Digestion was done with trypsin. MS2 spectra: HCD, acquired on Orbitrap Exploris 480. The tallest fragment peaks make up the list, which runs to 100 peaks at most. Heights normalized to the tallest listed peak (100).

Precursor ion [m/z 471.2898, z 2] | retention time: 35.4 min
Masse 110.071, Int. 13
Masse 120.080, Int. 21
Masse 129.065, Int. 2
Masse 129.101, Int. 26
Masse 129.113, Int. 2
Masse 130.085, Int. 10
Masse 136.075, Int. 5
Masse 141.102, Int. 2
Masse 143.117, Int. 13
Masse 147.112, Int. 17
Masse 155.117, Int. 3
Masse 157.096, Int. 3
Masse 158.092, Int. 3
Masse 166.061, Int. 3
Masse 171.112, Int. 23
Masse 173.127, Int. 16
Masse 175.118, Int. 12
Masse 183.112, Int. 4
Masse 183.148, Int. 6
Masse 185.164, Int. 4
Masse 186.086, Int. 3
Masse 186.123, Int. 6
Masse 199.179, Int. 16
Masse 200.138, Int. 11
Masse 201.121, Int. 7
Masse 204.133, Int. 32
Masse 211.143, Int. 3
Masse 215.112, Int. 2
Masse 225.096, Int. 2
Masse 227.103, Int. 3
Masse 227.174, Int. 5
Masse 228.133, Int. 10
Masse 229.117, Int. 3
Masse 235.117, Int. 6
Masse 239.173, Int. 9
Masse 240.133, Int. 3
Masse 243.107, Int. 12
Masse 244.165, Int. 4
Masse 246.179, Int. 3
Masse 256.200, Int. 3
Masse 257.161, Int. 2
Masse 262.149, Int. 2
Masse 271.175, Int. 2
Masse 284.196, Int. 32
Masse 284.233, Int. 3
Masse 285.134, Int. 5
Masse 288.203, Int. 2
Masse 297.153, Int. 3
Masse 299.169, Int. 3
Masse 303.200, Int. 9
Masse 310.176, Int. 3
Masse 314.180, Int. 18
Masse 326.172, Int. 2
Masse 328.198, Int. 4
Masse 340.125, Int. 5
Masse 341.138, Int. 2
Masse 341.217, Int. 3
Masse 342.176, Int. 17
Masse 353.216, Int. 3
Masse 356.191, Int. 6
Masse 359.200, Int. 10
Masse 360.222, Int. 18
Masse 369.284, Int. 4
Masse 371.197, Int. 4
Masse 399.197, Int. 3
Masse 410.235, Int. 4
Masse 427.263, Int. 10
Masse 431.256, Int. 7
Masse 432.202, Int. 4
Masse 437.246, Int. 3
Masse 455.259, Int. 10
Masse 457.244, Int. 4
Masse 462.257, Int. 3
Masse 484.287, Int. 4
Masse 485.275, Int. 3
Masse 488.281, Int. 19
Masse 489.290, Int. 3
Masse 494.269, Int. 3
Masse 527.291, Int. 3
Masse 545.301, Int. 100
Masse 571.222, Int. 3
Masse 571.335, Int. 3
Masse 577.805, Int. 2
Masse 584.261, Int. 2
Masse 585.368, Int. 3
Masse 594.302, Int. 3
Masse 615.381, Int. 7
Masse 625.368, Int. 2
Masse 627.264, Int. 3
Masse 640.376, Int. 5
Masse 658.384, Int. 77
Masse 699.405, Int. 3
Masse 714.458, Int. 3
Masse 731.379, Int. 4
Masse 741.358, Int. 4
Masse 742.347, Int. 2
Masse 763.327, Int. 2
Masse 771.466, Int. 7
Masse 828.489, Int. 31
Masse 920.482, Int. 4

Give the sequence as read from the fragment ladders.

From precursor m/z 471.2898 and charge 2+, the neutral mass comes to 940.565 Da.

y ions in order from the C-terminus, measured from water plus a proton (19.018):
y1 147.112: +128.094 = K
y2 204.133: +57.021 = G
y3 303.200: +99.067 = V
y4 360.222: +57.022 = G
y5 431.256: +71.034 = A
y6 488.281: +57.025 = G
y7 545.301: +57.020 = G
y8 658.384: +113.083 = L/I
y9 771.466: +113.082 = L/I
y10 828.489: +57.023 = G
The whole peptide (MH+) lies 113.08 above the last y ion, matching L/I

Starting from a proton (1.007), the b series reads from the N-terminus:
b2 171.112: +170.105 = maybe A + V, or G + L/I; order not shown
b3 284.196: +113.084 = L/I

So the match is LGILGGAGVGK, and its mass works out to 940.571 Da. The steps do not tell L from I, so the letters chosen there are not shown by the ladders.

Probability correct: 99%
Labelled peaks: internal GA 129.065 | y1-18 129.101 | y1-17 130.085 | a2 143.117 | y1 147.112 | internal GV 157.096 | b2 171.112 | internal GGA 186.086 | y2-18 186.123 | internal IL-28 199.179 | y2 204.133 | internal IL 227.174 | internal LGG 228.133 | internal GGAG 243.107 | a3 256.200 | b3 284.196 | internal LGGA 299.169 | y3 303.200 | internal GILG 341.217 | y4 360.222 | y5 431.256 | y6 488.281 | y7 545.301 | y8 658.384 | y9 771.466 | y10 828.489